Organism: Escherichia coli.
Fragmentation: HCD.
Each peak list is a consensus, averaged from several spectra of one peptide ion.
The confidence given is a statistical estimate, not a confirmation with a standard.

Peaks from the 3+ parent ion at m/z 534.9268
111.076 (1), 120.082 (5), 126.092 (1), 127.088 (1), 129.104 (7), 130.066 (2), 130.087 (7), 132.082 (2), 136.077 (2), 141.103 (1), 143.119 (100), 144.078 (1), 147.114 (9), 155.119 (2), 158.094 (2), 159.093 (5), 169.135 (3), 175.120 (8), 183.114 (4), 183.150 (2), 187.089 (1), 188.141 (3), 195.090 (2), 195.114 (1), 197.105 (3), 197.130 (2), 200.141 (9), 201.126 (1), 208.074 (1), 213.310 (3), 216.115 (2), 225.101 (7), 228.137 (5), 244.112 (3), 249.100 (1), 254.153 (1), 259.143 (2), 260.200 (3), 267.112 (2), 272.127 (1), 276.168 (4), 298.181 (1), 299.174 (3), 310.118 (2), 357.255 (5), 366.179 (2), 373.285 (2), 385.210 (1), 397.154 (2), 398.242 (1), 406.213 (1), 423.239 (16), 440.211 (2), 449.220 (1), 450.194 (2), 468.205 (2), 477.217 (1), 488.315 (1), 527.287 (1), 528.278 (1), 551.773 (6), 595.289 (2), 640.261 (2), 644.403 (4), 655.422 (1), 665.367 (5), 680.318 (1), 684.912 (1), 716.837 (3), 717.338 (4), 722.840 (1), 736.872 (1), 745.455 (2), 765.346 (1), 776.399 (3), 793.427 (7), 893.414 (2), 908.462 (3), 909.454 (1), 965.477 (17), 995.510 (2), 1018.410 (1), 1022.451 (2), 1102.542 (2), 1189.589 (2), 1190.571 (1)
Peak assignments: 175.120 = y1, 276.168 = y2, 423.239 = y3, 665.367 = y5, 793.427 = y6, 908.462 = y7, 965.477 = y8, 1102.542 = y9, 551.773 = y9²⁺, 595.289 = y10²⁺, 716.837 = y12²⁺, 228.137 = b2, 158.094 = y1-NH3, 259.143 = y2-NH3, 406.213 = y3-NH3, 776.399 = y6-NH3, 143.119 = a1, 200.141 = a2, 195.090 = int(HG), 197.105 = int(SH-CO), 216.115 = int(GW-CO), 225.101 = int(SH), 244.112 = int(GW), 310.118 = int(HGD), 397.154 = int(SHGD), 468.205 = int(GWSH), 120.082 = imm(F), 159.093 = imm(W), 717.338 = y12²⁺+i, 909.454 = y7+i
Likeliest peptide: [+57.0215]-LGWSHGDQEIFTR (confidence 0.99)
Mods: carbamidomethylation on the N-terminus
Bonds covered: 11 of 12
Source protein: Glutamate--tRNA ligase (gltX, P04805)